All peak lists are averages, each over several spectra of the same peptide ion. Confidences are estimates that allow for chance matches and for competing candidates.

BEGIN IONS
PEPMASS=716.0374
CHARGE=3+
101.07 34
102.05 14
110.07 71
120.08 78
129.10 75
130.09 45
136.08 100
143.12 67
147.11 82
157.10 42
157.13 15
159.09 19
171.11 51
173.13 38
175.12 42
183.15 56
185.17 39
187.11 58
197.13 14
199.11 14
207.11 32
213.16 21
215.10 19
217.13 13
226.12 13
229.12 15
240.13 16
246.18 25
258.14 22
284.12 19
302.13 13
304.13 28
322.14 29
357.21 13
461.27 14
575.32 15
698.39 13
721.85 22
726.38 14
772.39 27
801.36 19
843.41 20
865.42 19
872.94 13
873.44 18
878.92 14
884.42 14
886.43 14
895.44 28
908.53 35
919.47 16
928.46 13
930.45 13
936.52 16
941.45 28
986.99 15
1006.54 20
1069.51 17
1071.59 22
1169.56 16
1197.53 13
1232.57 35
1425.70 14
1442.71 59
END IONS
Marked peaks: 884.42 y8 | 941.45 y9 | 1069.51 y10 | 1232.57 y11 | 1442.71 y13 | 721.85 y13^2 | 895.44 y16^2 | 157.10 b2 | 357.21 b4 | 1425.70 y13-NH3 | 886.43 y16-H2O^2 | 930.45 y17-NH3^2 | 986.99 y18-NH3^2 | 129.10 a2 | 240.13 internal-GLS-H2O | 258.14 internal-GLS | 304.13 internal-SFS-H2O | 322.14 internal-SFS | 101.07 Imm-Q | 120.08 Imm-F | 136.08 Imm-Y
Leading candidate: VGLSFSLPIYQGGMVNSQVK with a sodium ion in place of a proton (+21.982 Da); the site is not settled
Reliability: probable, 90%
Protein match: Outer membrane protein TolC (tolC, P02930) | Organism: Escherichia coli

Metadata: The sample was prepared from Escherichia coli. Fragmentation used: HCD.